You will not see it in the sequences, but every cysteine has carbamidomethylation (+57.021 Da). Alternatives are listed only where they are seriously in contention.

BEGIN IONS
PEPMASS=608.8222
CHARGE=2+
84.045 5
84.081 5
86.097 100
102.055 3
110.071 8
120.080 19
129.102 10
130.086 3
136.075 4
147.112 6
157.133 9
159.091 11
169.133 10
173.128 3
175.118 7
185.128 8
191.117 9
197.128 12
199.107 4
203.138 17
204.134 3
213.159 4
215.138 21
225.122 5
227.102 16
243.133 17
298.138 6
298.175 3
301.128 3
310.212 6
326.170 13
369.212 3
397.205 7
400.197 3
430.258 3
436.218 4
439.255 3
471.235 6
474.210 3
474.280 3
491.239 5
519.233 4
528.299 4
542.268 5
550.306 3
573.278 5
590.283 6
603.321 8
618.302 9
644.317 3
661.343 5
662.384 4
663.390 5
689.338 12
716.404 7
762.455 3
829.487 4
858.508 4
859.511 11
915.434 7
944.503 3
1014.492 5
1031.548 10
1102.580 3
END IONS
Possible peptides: {"AFGGWVAPEVLA": "90%"}
Calculated mass: 1215.6288 Da | Precursor mass error: +0.9 ppm | Intensity explained: 50% | Observed mass: 1215.630 Da | Residues whose order the peaks leave open: A1-W5, P8-E9, L11-A12
Assignments: 84.045 E-H2O immonium, 86.097 L/I immonium, 102.055 E immonium, 120.080 F immonium, 159.091 W immonium, 185.128 y2-H2O, 191.117 a2, 203.138 y2, 298.138 internal APE, 301.128 internal GGW, 326.170 internal PEV, 397.205 internal VAPE, 400.197 internal GGWV, 439.255 internal PEVL, 491.239 a5, 519.233 b5, 528.299 y5, 618.302 b6, 661.343 a7, 689.338 b7, 915.434 b9, 1014.492 b10

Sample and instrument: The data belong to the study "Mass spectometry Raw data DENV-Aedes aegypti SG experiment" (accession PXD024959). Organisms in this study: Aedes aegypti and Dengue virus. The protease here was trypsin.